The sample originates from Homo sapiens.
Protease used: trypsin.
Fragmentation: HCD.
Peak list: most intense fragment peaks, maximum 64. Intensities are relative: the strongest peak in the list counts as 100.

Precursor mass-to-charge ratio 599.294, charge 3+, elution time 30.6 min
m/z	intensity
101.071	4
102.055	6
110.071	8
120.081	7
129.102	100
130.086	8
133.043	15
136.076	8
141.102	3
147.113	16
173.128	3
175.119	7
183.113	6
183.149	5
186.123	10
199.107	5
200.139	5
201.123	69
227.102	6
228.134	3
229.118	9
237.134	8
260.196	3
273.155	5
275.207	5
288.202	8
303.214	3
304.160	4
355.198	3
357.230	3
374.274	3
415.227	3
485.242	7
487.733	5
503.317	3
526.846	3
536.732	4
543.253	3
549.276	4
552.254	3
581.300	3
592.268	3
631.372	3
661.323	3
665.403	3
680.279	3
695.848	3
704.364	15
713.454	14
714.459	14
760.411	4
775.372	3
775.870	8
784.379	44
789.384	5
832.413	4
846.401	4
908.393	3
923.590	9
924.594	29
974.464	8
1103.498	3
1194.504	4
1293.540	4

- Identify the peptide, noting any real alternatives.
  DLC[+57.0215]SRFEQEQEVKK [firm]

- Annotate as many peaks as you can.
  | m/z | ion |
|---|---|
| 101.071 | Q immonium |
| 102.055 | E immonium |
| 120.081 | F immonium |
| 129.102 | y1-H2O |
| 130.086 | y1-NH3 |
| 133.043 | C(cam) immonium |
| 147.113 | y1 |
| 201.123 | a2 |
| 229.118 | b2 |
| 275.207 | y2 |
| 374.274 | y3 |
| 503.317 | y4 |
| 631.372 | y5 |
| 695.848 | y11-NH3++ |
| 704.364 | y11++ |
| 760.411 | y6 |
| 775.372 | y12-H2O++ |
| 775.870 | y12-NH3++ |
| 784.379 | y12++ |
| 832.413 | y13-NH3++ |
| 908.393 | b7 |
| 1293.540 | b10 |

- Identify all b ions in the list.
  b2, b7 and b10.